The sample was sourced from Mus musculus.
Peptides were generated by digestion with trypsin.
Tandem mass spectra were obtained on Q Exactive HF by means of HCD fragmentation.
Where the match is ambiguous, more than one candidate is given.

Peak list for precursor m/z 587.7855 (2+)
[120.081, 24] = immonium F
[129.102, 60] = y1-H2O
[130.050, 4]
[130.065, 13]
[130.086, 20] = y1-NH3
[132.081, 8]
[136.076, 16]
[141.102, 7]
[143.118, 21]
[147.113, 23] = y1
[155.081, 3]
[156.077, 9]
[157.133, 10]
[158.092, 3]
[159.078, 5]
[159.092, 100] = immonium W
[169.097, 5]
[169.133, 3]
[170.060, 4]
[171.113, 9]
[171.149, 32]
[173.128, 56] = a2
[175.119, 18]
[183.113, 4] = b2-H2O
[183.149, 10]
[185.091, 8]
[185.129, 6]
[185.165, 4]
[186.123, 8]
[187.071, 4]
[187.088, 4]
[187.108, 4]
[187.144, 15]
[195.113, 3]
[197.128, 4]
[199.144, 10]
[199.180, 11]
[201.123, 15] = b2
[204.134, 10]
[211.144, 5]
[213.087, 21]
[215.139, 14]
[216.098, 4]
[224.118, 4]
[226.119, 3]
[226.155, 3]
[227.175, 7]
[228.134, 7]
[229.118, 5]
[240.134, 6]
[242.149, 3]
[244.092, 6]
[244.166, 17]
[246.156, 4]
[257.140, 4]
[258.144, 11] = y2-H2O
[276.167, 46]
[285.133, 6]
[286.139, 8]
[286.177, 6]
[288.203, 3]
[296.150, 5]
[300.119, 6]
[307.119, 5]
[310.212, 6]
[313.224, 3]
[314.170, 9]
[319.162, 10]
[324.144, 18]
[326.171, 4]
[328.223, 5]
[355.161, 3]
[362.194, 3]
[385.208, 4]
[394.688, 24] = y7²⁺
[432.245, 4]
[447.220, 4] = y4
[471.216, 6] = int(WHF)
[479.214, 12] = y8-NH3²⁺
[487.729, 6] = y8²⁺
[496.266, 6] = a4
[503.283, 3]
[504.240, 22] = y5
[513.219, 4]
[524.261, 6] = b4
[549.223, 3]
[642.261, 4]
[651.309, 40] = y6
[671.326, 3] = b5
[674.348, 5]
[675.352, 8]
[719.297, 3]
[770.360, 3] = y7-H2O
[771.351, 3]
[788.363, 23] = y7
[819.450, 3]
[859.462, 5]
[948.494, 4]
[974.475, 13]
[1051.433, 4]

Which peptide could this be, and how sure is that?
1. SLWHFGGNEK [99%]

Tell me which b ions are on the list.
b2, b4 and b5.

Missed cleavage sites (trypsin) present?
The peptide contains none.

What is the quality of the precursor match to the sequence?
A theoretical m/z of 587.7856 puts the error at -0.2 ppm.